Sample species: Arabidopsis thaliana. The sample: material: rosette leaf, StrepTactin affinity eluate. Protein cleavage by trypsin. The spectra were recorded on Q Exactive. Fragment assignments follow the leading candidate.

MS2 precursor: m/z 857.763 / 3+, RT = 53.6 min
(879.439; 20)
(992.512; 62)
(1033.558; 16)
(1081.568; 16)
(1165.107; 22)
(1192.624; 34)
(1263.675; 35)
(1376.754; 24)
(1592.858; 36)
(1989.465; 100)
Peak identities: 879.44 (y_8) | 992.51 (y_9) | 1192.62 (y_11) | 1263.68 (y_12) | 1376.75 (y_13)
Putative IDs:
1. DQMIDTYLNTLATVLGSMEEAKK	low, 60%